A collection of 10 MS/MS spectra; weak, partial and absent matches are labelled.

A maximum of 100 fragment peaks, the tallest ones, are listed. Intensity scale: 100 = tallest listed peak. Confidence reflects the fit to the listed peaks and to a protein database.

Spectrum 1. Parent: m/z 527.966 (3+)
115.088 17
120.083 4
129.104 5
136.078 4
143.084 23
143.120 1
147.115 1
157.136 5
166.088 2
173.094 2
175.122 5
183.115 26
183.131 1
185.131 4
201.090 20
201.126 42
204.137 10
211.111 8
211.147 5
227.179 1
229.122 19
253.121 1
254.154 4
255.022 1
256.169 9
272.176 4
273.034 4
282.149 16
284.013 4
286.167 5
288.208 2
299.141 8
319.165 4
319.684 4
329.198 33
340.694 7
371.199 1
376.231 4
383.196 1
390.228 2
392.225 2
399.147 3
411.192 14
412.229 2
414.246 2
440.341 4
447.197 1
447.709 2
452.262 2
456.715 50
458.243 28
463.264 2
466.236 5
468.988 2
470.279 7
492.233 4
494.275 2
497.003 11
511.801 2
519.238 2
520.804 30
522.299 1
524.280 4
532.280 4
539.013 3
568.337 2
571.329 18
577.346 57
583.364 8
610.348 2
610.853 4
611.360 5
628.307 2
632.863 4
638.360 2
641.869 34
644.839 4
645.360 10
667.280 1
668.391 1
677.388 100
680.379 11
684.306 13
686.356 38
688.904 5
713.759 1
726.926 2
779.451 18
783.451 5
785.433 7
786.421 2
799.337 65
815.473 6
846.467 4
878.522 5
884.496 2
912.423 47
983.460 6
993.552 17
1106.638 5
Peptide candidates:
1) LN[Deamidated]AELQLDRQKPR, probability 0.98
Chemical formula: C67H116N22O22
Bonds covered: 6 of 12
Source protein: Integrin alpha-IIb (ITGA2B, P08514)
Measured neutral mass: 1580.876 Da
Assigned peaks: y1 +R at 175.122 | y2 +P at 272.176 | y8^2+ at 520.804 | y9^2+ +L at 577.346 | y10^2+ +E at 641.869 | y11^2+ +A at 677.388 | b2 +LN[Deamidated] at 229.122 | y8-H2O^2+ at 511.801 | y9-H2O^2+ at 568.337 | y10-H2O^2+ at 632.863 | b2-H2O at 211.111 | b3-H2O at 282.149 | b4-H2O at 411.192 | b5-H2O at 524.280 | a2 at 201.126

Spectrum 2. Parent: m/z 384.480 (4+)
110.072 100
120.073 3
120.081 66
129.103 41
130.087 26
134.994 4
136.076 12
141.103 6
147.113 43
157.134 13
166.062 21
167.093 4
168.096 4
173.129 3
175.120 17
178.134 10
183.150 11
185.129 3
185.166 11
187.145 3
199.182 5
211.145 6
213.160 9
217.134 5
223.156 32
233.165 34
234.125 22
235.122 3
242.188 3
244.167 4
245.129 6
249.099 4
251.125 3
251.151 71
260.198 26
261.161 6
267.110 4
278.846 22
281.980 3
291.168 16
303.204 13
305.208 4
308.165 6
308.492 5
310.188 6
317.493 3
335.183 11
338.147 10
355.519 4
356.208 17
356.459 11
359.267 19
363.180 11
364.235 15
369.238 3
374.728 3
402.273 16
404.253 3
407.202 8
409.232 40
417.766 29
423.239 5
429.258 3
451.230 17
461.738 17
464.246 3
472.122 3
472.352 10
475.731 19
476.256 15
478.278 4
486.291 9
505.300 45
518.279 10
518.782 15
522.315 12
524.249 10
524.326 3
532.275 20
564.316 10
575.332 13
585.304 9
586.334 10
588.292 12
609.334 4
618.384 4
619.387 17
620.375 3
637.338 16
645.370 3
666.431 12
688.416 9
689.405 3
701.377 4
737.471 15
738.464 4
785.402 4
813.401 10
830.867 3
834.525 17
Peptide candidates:
1) LHIAEHPAGHLVLK, probability 0.99
Chemical formula: C71H115N21O17
Bonds covered: 12 of 13
Source protein: Pumilio homolog 3 (PUM3, Q15397)
Measured neutral mass: 1533.891 Da
Assigned peaks: y1 +K at 147.113 | y2 +L at 260.198 | y3 +V at 359.267 | y4 +L at 472.352 | y5^2+ +H at 305.208 | y6 +G at 666.431 | y7 +A at 737.471 | y7^2+ at 369.238 | y8 +P at 834.525 | y8^2+ at 417.766 | y8^3+ at 278.846 | y9^2+ +H at 486.291 | y11^2+ +AE at 586.334 | y13^4+ +HI at 356.208 | b2 +LH at 251.151 | b3 +I at 364.235 | b5 +AE at 564.316 | b6 +H at 701.377 | b10^2+ at 532.275 | y1-H2O at 129.103 | y1-NH3 at 130.087 | y2-H2O at 242.188 | a2 at 223.156 | int. AEH at 338.147 | int. HPAG at 363.180 | int. HIAE at 451.230 | int. PAGHLV at 575.332 | immonium H at 110.072 | y13^4+ isotope at 356.459

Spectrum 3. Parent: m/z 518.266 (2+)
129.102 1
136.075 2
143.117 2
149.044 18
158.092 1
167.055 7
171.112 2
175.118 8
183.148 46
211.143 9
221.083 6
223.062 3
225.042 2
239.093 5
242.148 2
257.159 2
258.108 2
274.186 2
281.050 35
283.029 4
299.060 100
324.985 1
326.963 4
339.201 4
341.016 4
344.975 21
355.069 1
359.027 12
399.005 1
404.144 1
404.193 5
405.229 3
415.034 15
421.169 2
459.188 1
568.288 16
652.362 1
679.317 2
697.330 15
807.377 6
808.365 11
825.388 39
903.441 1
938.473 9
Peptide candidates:
1) PIQEYMVR, probability 0.99
Chemical formula: C46H74N12O13S
Bonds covered: 7 of 7
Source protein: tRNA methyltransferase 10 homolog B (TRMT10B, Q6PF06)
Measured neutral mass: 1034.517 Da
Assigned peaks: y1 +R at 175.118 | y2 +V at 274.186 | y3 +M at 405.229 | y4 +Y at 568.288 | y5 +E at 697.330 | y6 +Q at 825.388 | y7 +I at 938.473 | b2 +PI at 211.143 | b3 +Q at 339.201 | y1-NH3 at 158.092 | y2-NH3 at 257.159 | y5-H2O at 679.317 | y6-H2O at 807.377 | y6-NH3 at 808.365 | y6-H2O^2+ at 404.193 | a2 at 183.148 | int. IQ at 242.148 | int. QE at 258.108 | int. QEY at 421.169 | immonium Y at 136.075

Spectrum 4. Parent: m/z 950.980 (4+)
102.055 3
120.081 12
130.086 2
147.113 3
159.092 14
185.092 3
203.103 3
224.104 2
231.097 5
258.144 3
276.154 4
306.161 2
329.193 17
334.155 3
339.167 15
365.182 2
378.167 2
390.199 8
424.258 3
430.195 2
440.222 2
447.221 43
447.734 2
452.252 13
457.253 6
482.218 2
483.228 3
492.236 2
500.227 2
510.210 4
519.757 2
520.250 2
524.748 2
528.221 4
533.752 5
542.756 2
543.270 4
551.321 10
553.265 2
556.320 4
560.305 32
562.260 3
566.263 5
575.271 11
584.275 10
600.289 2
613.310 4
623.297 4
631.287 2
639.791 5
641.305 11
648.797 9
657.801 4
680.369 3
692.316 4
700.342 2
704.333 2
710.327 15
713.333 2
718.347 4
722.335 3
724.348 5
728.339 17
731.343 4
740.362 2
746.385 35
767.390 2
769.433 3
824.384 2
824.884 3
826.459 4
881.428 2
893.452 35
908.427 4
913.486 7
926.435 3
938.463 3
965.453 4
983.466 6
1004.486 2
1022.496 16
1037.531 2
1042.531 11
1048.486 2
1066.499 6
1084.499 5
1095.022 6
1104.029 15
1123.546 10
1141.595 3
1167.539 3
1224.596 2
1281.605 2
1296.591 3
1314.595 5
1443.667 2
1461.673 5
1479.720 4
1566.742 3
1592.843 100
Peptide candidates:
1) GSVDFKKNWIQYKEGFGHLSPTGTTEFWLGNEK, probability 0.90
Chemical formula: C176H254N44O51
Bonds covered: 14 of 32
Source protein: Fibrinogen gamma chain (FGG, P02679)
Measured neutral mass: 3799.891 Da
Assigned peaks: y1 +K at 147.113 | y2 +E at 276.154 | y3 +N at 390.199 | y4 +G at 447.221 | y5 +L at 560.305 | y6 +W at 746.385 | y7 +F at 893.452 | y8 +E at 1022.496 | y9 +T at 1123.546 | y10 +T at 1224.596 | y11 +G at 1281.605 | y11^2+ at 641.305 | y13 +PT at 1479.720 | y13^2+ at 740.362 | y14 +S at 1566.742 | y20^2+ at 1104.029 | y1-NH3 at 130.086 | y2-H2O at 258.144 | y4-NH3 at 430.195 | y5-NH3 at 543.270 | y6-NH3^2+ at 365.182 | y8-H2O at 1004.486 | y9-H2O^2+ at 553.265 | y13-H2O^2+ at 731.343 | y20-H2O^2+ at 1095.022 | int. TEF at 378.167 | immonium E at 102.055 | immonium F at 120.081 | immonium W at 159.092

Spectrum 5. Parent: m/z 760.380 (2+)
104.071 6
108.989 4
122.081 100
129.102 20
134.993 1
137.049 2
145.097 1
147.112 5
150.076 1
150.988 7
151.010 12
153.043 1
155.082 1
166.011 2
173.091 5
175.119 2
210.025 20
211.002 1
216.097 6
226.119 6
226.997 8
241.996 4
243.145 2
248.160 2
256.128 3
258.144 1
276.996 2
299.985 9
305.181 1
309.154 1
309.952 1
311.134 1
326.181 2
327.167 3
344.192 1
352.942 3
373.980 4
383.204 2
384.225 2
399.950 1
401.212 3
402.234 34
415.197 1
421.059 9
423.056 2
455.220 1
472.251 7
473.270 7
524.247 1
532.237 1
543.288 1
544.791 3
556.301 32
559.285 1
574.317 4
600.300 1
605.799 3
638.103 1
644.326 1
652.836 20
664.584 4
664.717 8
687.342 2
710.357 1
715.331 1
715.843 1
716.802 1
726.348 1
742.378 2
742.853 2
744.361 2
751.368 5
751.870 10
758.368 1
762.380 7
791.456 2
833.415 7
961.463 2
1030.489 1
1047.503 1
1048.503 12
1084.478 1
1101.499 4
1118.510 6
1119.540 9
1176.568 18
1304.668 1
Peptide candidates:
1) TNKGASQAGMTAPGTK, probability 0.99
Chemical formula: C61H106N20O23S
Bonds covered: 13 of 15
Source protein: Calponin-1 (CNN1, P51911)
Measured neutral mass: 1518.745 Da
Assigned peaks: y1 +K at 147.112 | y2 +T at 248.160 | y3 +G at 305.181 | y4 +P at 402.234 | y5 +A at 473.270 | y6 +T at 574.317 | y8 +GM at 762.380 | y9 +A at 833.415 | y10 +Q at 961.463 | y11 +S at 1048.503 | y12 +A at 1119.540 | y13 +G at 1176.568 | y14 +K at 1304.668 | y14^2+ at 652.836 | b2 +TN at 216.097 | b3 +K at 344.192 | b4 +G at 401.212 | b5 +A at 472.251 | b6 +S at 559.285 | b7 +Q at 687.342 | b8 +A at 758.368 | b11 +GMT at 1047.503 | b11^2+ at 524.247 | b12 +A at 1118.510 | y1-H2O at 129.102 | y4-H2O at 384.225 | y6-H2O at 556.301 | y8-H2O at 744.361 | y11-H2O at 1030.489 | y14-NH3^2+ at 644.326 | b3-H2O at 326.181 | b3-NH3 at 327.167 | b4-H2O at 383.204 | b5-NH3 at 455.220 | b12-NH3 at 1101.499 | precursor-H2O^2+ at 751.368 | precursor-NH3^2+ at 751.870 | int. TA-CO at 145.097 | int. PG at 155.082 | int. TA at 173.091 | int. APG at 226.119 | int. NK at 243.145 | int. PGT at 256.128

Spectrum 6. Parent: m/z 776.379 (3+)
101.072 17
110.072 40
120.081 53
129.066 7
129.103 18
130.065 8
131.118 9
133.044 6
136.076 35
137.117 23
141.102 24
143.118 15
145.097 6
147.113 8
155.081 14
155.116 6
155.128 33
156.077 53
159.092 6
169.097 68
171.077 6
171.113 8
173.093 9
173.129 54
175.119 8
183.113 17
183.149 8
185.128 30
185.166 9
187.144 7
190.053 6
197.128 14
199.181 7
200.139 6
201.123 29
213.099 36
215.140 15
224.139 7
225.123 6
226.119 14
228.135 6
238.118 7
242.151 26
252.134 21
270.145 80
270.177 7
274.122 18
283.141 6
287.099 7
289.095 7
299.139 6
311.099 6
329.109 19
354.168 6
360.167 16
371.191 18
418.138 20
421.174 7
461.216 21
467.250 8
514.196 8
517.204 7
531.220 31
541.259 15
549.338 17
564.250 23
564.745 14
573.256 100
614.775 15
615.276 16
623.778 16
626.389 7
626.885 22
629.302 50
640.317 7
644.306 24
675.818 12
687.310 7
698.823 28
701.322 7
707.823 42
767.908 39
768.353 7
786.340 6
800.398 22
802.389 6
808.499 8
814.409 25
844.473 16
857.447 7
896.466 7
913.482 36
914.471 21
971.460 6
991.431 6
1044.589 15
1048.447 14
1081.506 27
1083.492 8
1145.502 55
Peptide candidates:
1) LC[Carbamidomethyl]QEILGVPATPGTNM[Oxidation]PATFGH, probability 0.99
Chemical formula: C101H159N27O32S2
Bonds covered: 14 of 21
Source protein: Thimet oligopeptidase (THOP1, P52888)
Measured neutral mass: 2326.115 Da
Assigned peaks: y1 +H at 156.077 | y2 +G at 213.099 | y3 +F at 360.167 | y4 +T at 461.216 | y6 +PA at 629.302 | y9 +TNM[Oxidation] at 991.431 | y10 +G at 1048.447 | y11 +P at 1145.502 | y11^2+ at 573.256 | y12^2+ +T at 623.778 | y14^2+ +PA at 707.823 | b2 +LC[Carbamidomethyl] at 274.122 | b4 +QE at 531.220 | b5 +I at 644.306 | b7 +LG at 814.409 | b8 +V at 913.482 | y11-CH4SO at 1081.506 | y11-CH4SO^2+ at 541.259 | y11-H2O^2+ at 564.250 | y11-NH3^2+ at 564.745 | y12-H2O^2+ at 614.775 | y14-H2O^2+ at 698.823 | b4-NH3 at 514.196 | b8-NH3 at 896.466 | int. PA-CO at 141.102 | int. LG-CO at 143.118 | int. AT-CO at 145.097 | int. PG at 155.081 | int. PA at 169.097 | int. LG at 171.113 | int. AT at 173.093 | int. VP at 197.128 | int. PAT-H2O at 252.134 | int. PAT at 270.145 | int. C[Carbamidomethyl]Q at 289.095 | int. QEI at 371.191 | int. C[Carbamidomethyl]QE at 418.138 | int. PGTNM[Oxidation] at 517.204 | immonium Q at 101.072 | immonium H at 110.072 | immonium F at 120.081 | immonium C(cam) at 133.044 | y12-H2O^2+ isotope at 615.276

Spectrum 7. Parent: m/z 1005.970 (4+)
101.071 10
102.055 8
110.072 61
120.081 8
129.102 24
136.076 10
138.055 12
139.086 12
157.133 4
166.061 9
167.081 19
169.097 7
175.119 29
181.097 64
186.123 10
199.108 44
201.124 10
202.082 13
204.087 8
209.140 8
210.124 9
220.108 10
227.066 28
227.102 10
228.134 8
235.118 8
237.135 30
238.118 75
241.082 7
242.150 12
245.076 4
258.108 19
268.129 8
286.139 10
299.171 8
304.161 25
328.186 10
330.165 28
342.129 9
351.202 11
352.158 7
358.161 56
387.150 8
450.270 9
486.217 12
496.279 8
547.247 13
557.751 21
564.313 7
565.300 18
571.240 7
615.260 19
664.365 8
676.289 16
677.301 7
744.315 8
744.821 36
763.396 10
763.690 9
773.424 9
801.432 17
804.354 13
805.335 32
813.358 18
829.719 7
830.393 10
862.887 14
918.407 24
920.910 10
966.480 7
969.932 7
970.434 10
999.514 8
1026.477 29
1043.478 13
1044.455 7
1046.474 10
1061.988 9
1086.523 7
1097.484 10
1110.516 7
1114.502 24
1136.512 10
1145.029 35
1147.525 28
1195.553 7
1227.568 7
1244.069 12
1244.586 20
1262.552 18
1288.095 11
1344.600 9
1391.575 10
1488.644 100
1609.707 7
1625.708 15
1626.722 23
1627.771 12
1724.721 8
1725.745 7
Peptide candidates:
1) VSDLQEEGKNAIN[Deamidated]SPMSPALVDVHPEDTQLEENEER, probability 0.45
2) VSDLQEEGKN[Deamidated]AINSPMSPALVDVHPEDTQLEENEER, probability 0.25
3) VSDLQ[Deamidated]EEGKNAINSPMSPALVDVHPEDTQLEENEER, probability 0.15
The peaks do not settle the modification site.
Source protein: Beta-parvin (PARVB, Q9HBI1)
Measured neutral mass: 4019.851 Da
Assigned peaks, taking the likeliest candidate: y1 +R at 175.119 | y2 +E at 304.161 | y4 +NE at 547.247 | y5 +E at 676.289 | y6 +E at 805.335 | y7 +L at 918.407 | y8 +Q at 1046.474 | y9 +T at 1147.525 | y10 +D at 1262.552 | y11 +E at 1391.575 | y12 +P at 1488.644 | y12^2+ at 744.821 | y13 +H at 1625.708 | y13^2+ at 813.358 | y14^2+ +V at 862.887 | y16^2+ +VD at 969.932 | y17^2+ +L at 1026.477 | y18^2+ +A at 1061.988 | y19^2+ +P at 1110.516 | y13-H2O^2+ at 804.354 | y20-H2O^2+ at 1145.029 | b2-H2O at 169.097 | int. NAI at 299.171 | int. LVD at 328.186 | int. PED at 342.129 | int. DVH at 352.158 | int. QEE at 387.150 | int. DLQE at 486.217 | int. PALVD at 496.279 | immonium Q at 101.071 | immonium E at 102.055 | immonium H at 110.072 | y16^2+ isotope at 970.434 | y13 isotope at 1626.722

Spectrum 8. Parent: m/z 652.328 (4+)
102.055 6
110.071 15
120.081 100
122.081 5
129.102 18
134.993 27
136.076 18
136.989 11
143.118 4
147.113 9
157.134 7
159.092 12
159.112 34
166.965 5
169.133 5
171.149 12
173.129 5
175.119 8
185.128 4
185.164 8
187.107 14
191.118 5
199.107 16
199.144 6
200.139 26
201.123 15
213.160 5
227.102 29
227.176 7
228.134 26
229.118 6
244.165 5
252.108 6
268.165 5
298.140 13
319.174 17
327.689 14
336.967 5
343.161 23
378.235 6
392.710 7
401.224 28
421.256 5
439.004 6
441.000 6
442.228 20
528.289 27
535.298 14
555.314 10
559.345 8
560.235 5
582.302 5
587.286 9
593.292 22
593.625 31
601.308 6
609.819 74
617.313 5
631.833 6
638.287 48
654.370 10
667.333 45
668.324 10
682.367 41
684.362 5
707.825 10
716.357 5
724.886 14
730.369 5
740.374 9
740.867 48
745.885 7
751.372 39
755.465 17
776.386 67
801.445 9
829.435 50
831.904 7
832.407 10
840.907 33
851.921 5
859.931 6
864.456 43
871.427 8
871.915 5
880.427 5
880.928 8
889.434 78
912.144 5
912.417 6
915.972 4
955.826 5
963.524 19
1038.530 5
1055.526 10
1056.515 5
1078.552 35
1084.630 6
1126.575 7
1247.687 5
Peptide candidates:
1) ALVHNFFPEAFDYGQLSPQNRR, probability 0.99
Chemical formula: C119H172N34O33
Bonds covered: 12 of 21
Source protein: Smoothelin (SMTN, P53814)
Measured neutral mass: 2605.283 Da
Assigned peaks: y1 +R at 175.119 | y9^2+ at 528.289 | y10^2+ +Y at 609.819 | y11^2+ +D at 667.333 | y12^2+ +F at 740.867 | y13^2+ +A at 776.386 | y14^2+ +E at 840.907 | y15^2+ +P at 889.434 | y15^3+ at 593.292 | b2 +AL at 185.128 | b4 +VH at 421.256 | b5 +N at 535.298 | b6 +F at 682.367 | b7 +F at 829.435 | b9 +PE at 1055.526 | b10 +A at 1126.575 | y4-H2O at 555.314 | y6-NH3 at 740.374 | y10-NH3^2+ at 601.308 | y14-H2O^2+ at 831.904 | y15-H2O^2+ at 880.427 | y15-NH3^2+ at 880.928 | a2 at 157.134 | a6 at 654.370 | a7 at 801.445 | int. LS-CO at 173.129 | int. LV-CO at 185.164 | int. PE-CO at 199.107 | int. LS at 201.123 | int. LV at 213.160 | int. PE at 227.102 | int. HN at 252.108 | int. PEA at 298.140 | int. PEAFD at 560.235 | immonium E at 102.055 | immonium H at 110.071 | immonium F at 120.081 | immonium Y at 136.076 | y15^3+ isotope at 593.625 | y14-H2O^2+ isotope at 832.407

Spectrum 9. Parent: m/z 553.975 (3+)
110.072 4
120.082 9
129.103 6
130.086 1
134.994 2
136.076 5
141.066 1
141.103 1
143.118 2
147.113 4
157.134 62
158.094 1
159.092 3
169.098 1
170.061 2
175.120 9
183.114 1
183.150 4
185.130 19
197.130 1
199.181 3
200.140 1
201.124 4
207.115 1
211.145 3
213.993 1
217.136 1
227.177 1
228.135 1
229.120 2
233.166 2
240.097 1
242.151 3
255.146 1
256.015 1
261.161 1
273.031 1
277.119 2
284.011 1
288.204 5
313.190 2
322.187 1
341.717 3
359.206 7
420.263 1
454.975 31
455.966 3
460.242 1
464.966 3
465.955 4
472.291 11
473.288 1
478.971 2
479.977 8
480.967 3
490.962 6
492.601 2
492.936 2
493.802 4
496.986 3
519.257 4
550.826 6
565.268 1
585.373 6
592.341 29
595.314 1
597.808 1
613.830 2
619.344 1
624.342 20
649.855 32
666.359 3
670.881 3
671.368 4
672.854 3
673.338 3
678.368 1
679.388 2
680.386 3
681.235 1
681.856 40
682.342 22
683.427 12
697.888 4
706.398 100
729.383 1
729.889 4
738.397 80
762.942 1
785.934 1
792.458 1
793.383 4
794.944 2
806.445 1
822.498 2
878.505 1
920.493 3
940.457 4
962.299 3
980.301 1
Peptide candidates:
1) AILDM[Oxidation]NFRPLANLR, probability 0.99
Chemical formula: C73H122N22O20S
Bonds covered: 11 of 13
Source protein: Leucine-rich repeat neuronal protein 2 (LRRN2, O75325)
Measured neutral mass: 1658.903 Da
Assigned peaks: y1 +R at 175.120 | y2 +L at 288.204 | y4 +AN at 473.288 | y6 +PL at 683.427 | y7^2+ +R at 420.263 | y8^2+ +F at 493.802 | y9^2+ +N at 550.826 | y10^2+ +M[Oxidation] at 624.342 | y11^2+ +D at 681.856 | y12^2+ +L at 738.397 | y12^3+ at 492.601 | y13^2+ +I at 794.944 | b2 +AI at 185.130 | y1-NH3 at 158.094 | y7-NH3 at 822.498 | y10-CH4SO^2+ at 592.341 | y11-CH4SO^2+ at 649.855 | y11-H2O^2+ at 672.854 | y11-NH3^2+ at 673.338 | y12-CH4SO^2+ at 706.398 | y12-H2O^2+ at 729.383 | y12-NH3^2+ at 729.889 | y13-CH4SO^2+ at 762.942 | y13-H2O^2+ at 785.934 | a2 at 157.134 | int. PL-CO at 183.150 | int. IL-CO at 199.181 | int. NL-CO at 200.140 | int. LD-CO at 201.124 | int. PL at 211.145 | int. IL at 227.177 | int. NL at 228.135 | int. LD at 229.120 | immonium F at 120.082 | y12^3+ isotope at 492.936

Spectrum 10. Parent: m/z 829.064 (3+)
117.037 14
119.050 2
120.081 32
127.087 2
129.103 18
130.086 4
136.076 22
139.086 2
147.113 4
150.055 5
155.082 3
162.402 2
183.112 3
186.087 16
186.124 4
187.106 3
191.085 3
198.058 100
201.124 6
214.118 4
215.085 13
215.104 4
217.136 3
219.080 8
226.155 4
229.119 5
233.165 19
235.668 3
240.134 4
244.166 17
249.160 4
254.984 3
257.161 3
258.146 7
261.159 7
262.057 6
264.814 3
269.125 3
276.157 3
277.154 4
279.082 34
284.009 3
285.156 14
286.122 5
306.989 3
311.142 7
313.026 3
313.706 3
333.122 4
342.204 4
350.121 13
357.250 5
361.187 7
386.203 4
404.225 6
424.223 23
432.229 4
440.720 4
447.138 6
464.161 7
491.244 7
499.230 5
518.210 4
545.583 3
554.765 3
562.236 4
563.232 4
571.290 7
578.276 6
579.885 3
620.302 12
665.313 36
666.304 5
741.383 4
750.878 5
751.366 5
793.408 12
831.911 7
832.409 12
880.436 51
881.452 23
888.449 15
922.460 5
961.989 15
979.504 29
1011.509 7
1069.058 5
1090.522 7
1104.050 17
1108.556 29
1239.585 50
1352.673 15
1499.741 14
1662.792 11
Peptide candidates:
1) MM[Oxidation]ANVFIYFIMEVSKSSSQEK, probability 0.90
2) M[Oxidation]MANVFIYFIMEVSKSSSQEK, probability 0.10
The peaks do not settle the modification site.
Chemical formula: C110H173N25O34S3
Bonds covered: 18 of 20
Source protein: N-acetyllactosaminide beta-1,3-N-acetylglucosaminyltransferase 2 (B3GNT2, Q9NY97)
Measured neutral mass: 2484.170 Da
Assigned peaks, taking the likeliest candidate: y1 +K at 147.113 | y2 +E at 276.157 | y4 +SQ at 491.244 | y5 +S at 578.276 | y6 +S at 665.313 | y7 +K at 793.408 | y8 +S at 880.436 | y8^2+ at 440.720 | y9 +V at 979.504 | y10 +E at 1108.556 | y11 +M at 1239.585 | y11^2+ at 620.302 | y12 +I at 1352.673 | y13 +F at 1499.741 | y14 +Y at 1662.792 | y14^2+ at 831.911 | y15^2+ +I at 888.449 | y16^2+ +F at 961.989 | y17^2+ +V at 1011.509 | y19^2+ +AN at 1104.050 | b2 +MM[Oxidation] at 279.082 | b3 +A at 350.121 | b4 +N at 464.161 | b5 +V at 563.232 | y1-H2O at 129.103 | y1-NH3 at 130.086 | y2-H2O at 258.146 | y3-H2O at 386.203 | y10-H2O at 1090.522 | y13-H2O^2+ at 741.383 | b2-CH4SO at 215.085 | b3-CH4SO at 286.122 | b4-NH3 at 447.138 | b5-CH4SO at 499.230 | int. AN at 186.087 | int. NV-CO at 186.124 | int. VS at 187.106 | int. M[Oxidation]A-CO at 191.085 | int. EV-CO at 201.124 | int. NV at 214.118 | int. M[Oxidation]A at 219.080 | int. EV at 229.119 | int. FI-CO at 233.165 | int. IY-CO at 249.160 | int. FI at 261.159 | int. IY at 277.154 | int. ANV at 285.156 | int. YF at 311.142 | int. M[Oxidation]AN at 333.122 | int. NVF at 361.187 | int. FIY at 424.223 | int. FIYF at 571.290 | immonium F at 120.081 | immonium Y at 136.076 | y14^2+ isotope at 832.409

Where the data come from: The analysed material came from Homo sapiens. Fragment ions were generated by HCD.